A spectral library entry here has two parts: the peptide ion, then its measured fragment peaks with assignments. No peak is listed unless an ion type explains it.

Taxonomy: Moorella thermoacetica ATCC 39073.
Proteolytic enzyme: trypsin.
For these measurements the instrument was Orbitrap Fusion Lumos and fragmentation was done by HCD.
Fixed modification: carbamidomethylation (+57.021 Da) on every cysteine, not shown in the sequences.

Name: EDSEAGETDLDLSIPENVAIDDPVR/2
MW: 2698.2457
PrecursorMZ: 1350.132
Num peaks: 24
175.119 55 y1
217.081 22 a2
288.120 26 internal-SEA
371.240 383 y3
403.145 26 internal-DSEA
443.139 22 b4-H2O
461.154 24 b4
486.270 106 y4
514.178 38 b5-H2O
601.297 58 y5
700.243 37 b7-H2O
718.256 34 b7
785.415 51 y7
801.295 27 b8-H2O
884.485 41 y8
998.539 32 y9
1224.622 999 y11
1337.706 140 y12
1424.731 188 y13
1537.815 81 y14
1652.823 82 y15
1765.913 38 y16
1880.934 38 y17
1982.045 49 y18
Confidence: 99%

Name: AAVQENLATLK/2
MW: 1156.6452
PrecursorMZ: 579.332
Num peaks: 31
129.103 198 y1-H2O
130.087 99 y1-NH3
143.082 291 b2
143.118 136 internal-AV-CO
147.113 252 y1
171.113 53 internal-AV
187.144 140 internal-TL-CO
197.129 223 internal-TL-H2O
200.140 48 internal-VQ-CO
215.139 71 internal-TL
228.135 301 internal-VQ
242.150 165 b3
258.108 81 internal-QE
260.198 126 y2
299.172 55 internal-AVQ
357.177 85 internal-VQE
361.244 352 y3
414.273 55 y4-H2O
432.283 291 y4
449.754 396 y8-H2O++
458.759 99 y8++
485.237 44 internal-QENL
545.367 132 y5
659.410 350 y6
770.441 127 y7-H2O
771.424 43 y7-NH3
788.452 999 y7
898.497 140 y8-H2O
899.484 615 y8-NH3
916.510 821 y8
1015.582 280 y9
Confidence: 99%

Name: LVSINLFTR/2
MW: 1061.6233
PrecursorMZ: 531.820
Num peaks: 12
120.081 76 immonium F
158.092 148 y1-NH3
175.119 170 y1
185.165 436 a2
213.160 145 b2
423.238 55 y3
488.289 111 internal-INLF
536.320 48 y4
650.366 234 y5
763.447 101 y6
850.479 999 y7
949.546 111 y8
Confidence: 99%

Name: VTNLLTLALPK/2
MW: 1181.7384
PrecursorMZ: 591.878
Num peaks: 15
129.103 443 y1-H2O
147.113 347 y1
173.129 565 a2
201.123 338 b2
244.166 994 y2
297.156 370 b3-H2O
298.214 345 internal-LAL
315.168 389 b3
329.184 201 internal-TNL
357.251 204 y3
399.264 273 internal-LTLA
642.421 762 y6
755.503 999 y7
868.586 334 y8
982.634 605 y9
Confidence: 99%